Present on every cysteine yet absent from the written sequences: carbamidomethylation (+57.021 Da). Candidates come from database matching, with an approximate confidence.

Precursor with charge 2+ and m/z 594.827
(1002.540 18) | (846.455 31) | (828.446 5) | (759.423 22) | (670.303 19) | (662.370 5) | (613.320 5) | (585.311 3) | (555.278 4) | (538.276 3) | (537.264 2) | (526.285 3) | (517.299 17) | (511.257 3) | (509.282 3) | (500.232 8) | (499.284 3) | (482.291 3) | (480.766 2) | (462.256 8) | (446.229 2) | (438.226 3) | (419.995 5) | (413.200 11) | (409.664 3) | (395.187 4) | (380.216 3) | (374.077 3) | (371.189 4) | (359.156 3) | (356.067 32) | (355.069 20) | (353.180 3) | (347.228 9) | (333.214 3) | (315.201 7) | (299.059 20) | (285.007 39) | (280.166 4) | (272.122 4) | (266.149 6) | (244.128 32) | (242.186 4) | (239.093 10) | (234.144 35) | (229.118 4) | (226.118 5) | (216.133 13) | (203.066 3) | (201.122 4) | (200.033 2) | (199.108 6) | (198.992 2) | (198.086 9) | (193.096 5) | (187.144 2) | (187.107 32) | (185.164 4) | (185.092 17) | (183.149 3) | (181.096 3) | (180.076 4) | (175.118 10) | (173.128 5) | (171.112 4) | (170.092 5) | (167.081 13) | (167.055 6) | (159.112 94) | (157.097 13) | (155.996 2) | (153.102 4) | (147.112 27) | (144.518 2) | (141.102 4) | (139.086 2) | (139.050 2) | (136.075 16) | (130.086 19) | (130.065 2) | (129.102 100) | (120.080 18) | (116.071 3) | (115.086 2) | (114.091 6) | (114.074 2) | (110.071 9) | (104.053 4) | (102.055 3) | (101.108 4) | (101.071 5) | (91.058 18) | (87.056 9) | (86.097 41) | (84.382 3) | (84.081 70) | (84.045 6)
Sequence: SVGVSPSLDLSK
Certainty: 99%
Elemental formula: C51H89N13O19 | Protein: Filamin A (Flna, A0A8I5ZV49) | Measured neutral mass: 1187.639 Da | Termini: one end was not made by the enzyme | Order not shown by the fragments: S1-V2, S7-L8
Peak labels: 84.081 (immonium K-NH3); 86.097 (immonium L/I); 101.108 (immonium K); 129.102 (y1-H2O); 130.086 (y1-NH3); 147.112 (y1); 159.112 (a2); 187.107 (b2); 216.133 (a3); 226.118 (b3-H2O); 234.144 (y2); 244.128 (b3); 272.122 (int. SPS); 347.228 (y3); 371.189 (int. VSPS); 380.216 (y7 2+); 413.200 (int. PSLD); 462.256 (y4); 526.285 (int. PSLDL); 613.320 (int. PSLDLS); 662.370 (y6); 759.423 (y7); 828.446 (y8-H2O); 846.455 (y8); 1002.540 (y10)

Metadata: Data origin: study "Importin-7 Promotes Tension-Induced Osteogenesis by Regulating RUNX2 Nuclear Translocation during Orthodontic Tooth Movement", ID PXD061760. The biological material was derived from Rattus norvegicus. Conditions of this sample: material: bone marrow mesenchymal stem cells (lysate); pull-down: anti-IPO7 antibody; extract: immunoprecipitate. Digest: trypsin. Analysis was carried out on Q Exactive. Processing: isotope clusters collapsed and converted to charge 1; other peaks left as measured.